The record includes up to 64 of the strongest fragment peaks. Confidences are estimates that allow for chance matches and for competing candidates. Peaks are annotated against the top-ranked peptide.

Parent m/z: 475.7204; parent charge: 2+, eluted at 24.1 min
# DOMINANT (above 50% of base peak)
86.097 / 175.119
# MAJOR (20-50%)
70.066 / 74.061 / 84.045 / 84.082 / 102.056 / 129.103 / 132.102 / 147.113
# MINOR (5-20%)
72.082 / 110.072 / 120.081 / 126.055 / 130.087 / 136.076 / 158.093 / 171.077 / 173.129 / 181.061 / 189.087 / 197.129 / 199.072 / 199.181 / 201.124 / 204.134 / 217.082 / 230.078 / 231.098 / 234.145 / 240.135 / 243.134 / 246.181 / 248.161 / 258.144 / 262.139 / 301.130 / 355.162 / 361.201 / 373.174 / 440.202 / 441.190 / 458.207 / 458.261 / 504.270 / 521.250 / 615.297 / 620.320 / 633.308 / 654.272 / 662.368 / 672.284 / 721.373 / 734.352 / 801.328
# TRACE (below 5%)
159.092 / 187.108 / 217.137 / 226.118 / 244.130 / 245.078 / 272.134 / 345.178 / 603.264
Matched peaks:
mz,ion
72.08,immonium V
74.06,a1
84.05,immonium E-18
84.08,immonium K-17
102.06,immonium E
129.10,y1-18
130.09,y1-17
147.11,y1
189.09,a2
199.07,b2-18
217.08,b2
246.18,y2
504.27,y4
615.30,y5-18
633.31,y5
734.35,y6
ID: TDTEEEVK
ID confidence: 95%
Elemental formula: C38H63N9O19; Calculated mass: 949.4240 Da; Mass error: +2.3 ppm; Matched intensity: 35%; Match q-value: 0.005; Species: Mus musculus; Neutral mass: 949.426 Da

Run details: Sample organism: Mus musculus. Sample conditions: material: whole brain; genotype: wild type (Grb2 fl/fl control). The digest was prepared with trypsin. Measured on Q Exactive Plus (HCD).